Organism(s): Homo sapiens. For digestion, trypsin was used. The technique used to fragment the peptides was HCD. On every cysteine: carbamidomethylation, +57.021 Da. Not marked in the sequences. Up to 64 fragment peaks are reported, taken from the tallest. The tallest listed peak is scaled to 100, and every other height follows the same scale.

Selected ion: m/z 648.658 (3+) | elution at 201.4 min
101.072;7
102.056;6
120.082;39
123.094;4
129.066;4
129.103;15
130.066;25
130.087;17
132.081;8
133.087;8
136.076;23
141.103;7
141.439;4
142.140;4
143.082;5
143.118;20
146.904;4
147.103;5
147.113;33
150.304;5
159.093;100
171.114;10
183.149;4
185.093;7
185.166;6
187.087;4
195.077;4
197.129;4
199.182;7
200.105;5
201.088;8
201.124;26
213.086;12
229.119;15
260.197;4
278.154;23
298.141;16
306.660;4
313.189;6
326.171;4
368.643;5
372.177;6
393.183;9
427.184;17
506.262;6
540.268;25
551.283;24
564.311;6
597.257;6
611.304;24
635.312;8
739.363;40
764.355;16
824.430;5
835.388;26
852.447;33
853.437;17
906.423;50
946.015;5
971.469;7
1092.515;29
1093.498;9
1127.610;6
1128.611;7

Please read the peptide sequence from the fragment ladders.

Precursor record: m/z 648.658 | charge 3+ | neutral mass 1942.952 Da.

Reading from the C-terminal end, the y series starts at water plus a proton (19.018):
y1 147.113: +128.095 = K
y2 278.154: +131.041 = M
y3 393.183: +115.029 = D
y4 506.262: +113.079 = L/I
y5 635.312: +129.050 = E
y6 764.355: +129.043 = E
y7 835.388: +71.033 = A
y8 906.423: +71.035 = A
y9 1092.515: +186.092 = W
What is left from the last y ion to MH+: 851.44 = unidentified residues

b-ion ladder, read starting at the N-terminus, from a single proton (1.007):
b? 298.141: +297.134 = unidentified residues
b? 427.184: +129.043 = E
b? 540.268: +113.084 = L/I
b? 611.304: +71.036 = A
b? 739.363: +128.059 = Q
b? 852.447: +113.084 = L/I

What the steps support is [297.134 Da]ELAQLWAAEELDMK; they leave the rest open. L = Leu or Ile.

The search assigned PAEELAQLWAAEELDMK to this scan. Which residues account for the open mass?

PAE accounts for the 297.134 gap (calc. 297.132).
Peptide mass: 1942.935 Da (calculated).

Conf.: 0.99
Matched peaks:
101.07	imm. Q
102.06	imm. E
129.10	y_1-H2O
130.09	y_1-NH3
141.10	a_2
143.08	internal AA
147.11	y_1
159.09	imm. W
200.11	internal AQ
201.09	internal AE
201.12	internal LD-CO
229.12	internal LD
278.15	y_2
298.14	b_3
313.19	internal LAQ
372.18	internal EEL
393.18	y_3
427.18	b_4
506.26	y_4
540.27	b_5
611.30	b_6
635.31	y_5
739.36	b_7
764.36	y_6
835.39	y_7
852.45	b_8
906.42	y_8
1092.52	y_9